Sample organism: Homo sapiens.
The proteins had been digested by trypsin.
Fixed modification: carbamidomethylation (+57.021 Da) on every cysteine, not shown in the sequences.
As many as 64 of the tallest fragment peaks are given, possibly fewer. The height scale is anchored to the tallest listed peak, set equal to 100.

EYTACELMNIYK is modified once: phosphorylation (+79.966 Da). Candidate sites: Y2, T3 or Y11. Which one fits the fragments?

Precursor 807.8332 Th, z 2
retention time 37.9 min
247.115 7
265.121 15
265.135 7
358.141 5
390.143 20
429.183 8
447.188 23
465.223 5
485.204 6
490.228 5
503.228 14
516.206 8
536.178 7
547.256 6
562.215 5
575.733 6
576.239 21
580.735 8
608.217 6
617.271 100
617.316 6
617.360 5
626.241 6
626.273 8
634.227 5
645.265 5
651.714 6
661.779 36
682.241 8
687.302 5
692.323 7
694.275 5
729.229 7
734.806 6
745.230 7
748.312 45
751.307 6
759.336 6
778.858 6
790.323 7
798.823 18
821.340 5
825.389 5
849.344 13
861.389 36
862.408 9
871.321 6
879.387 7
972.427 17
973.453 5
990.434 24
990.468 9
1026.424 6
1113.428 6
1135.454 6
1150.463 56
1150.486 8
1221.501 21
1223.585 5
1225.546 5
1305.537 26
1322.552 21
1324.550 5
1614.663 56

Answer: Y11 (EYTACELMNIY[+79.9663]K). y4 at 617.271, y5 at 748.312 and y8 at 1150.463: consistent with Y11, not with T3. Take y4 at 617.271, y5 at 748.312 and y8 at 1150.463: this evidence fits Y11 and not Y2.

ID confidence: high, 99%
Peak identities: y4 (617.27), precursor (1614.66), y8 (1150.46), y5 (748.31), y10^2+ (661.78), y6 (861.39), y10-NH3 (1305.54), y7 (990.43), b4-H2O (447.19), y9 (1221.50), y10 (1322.55), y2 (390.14), precursor-H2O^2+ (798.82), y7-H2O (972.43), a2 (265.12), y3 (503.23), b7-H2O (849.34), y8^2+ (575.73), y11-NH3^2+ (734.81)